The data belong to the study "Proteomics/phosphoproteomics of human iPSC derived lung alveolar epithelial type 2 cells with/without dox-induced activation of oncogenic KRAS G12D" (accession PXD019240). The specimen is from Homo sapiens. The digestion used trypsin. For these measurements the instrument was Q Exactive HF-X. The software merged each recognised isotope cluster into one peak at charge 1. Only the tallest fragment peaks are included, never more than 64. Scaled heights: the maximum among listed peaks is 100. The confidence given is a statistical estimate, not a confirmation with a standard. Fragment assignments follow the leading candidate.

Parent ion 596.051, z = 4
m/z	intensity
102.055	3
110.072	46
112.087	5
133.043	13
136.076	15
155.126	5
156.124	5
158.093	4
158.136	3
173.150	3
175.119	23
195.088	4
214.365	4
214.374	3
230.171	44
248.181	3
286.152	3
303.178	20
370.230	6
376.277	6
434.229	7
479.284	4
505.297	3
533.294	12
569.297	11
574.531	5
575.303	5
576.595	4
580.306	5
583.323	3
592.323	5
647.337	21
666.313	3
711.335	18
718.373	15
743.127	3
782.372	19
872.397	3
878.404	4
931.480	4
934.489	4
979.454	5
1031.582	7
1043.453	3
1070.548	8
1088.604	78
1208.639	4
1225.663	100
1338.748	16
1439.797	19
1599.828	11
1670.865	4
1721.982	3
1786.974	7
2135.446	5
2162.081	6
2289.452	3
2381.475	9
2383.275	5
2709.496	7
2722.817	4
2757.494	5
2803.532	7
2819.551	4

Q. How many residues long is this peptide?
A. The peptide has 17 residues.

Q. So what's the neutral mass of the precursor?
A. The value is 2380.175 Da, the product of (m/z − 1.00728) and 4.

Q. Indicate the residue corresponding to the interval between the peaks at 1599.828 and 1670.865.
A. The step is 71.037; alanine (A) has residue mass 71.037 and matches it.

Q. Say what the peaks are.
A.
  175.119 y1 +R
  303.178 y2 +Q
  1031.582 y7
  1088.604 y8 +G
  1225.663 y9 +H
  1338.748 y10 +L
  1439.797 y11 +T
  1599.828 y12 +C(+57.02)
  1670.865 y13 +A
  434.229 b2 +(+229.16)-M(+15.99)G
  711.335 b4 +YN
  782.372 b5 +A
  1043.453 b7 +C(+57.02)T
  158.093 y1-NH3
  286.152 y2-NH3
  1208.639 y9-NH3
  370.230 b2-CH4SO
  533.294 b3-CH4SO
  647.337 b4-CH4SO
  718.373 b5-CH4SO
  878.404 b6-CH4SO
  979.454 b7-CH4SO
  569.297 a3
  195.088 HG internal
  102.055 imm(E)
  110.072 imm(H)
  112.087 imm(R-NH3)
  133.043 imm(C(cam))
  136.076 imm(Y)
  230.171 tag ion

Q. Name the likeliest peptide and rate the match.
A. (+229.16)-M(+15.99)GYNAC(+57.02)TLHGGK(+229.16)GQEQR - 99%

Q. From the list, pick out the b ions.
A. b2, b4, b5 and b7.

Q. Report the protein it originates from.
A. Probable ATP-dependent RNA helicase DDX23 (DDX23, Q9BUQ8), residues 687 to 703.

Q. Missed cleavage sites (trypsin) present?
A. Count: 1. Location: after K12.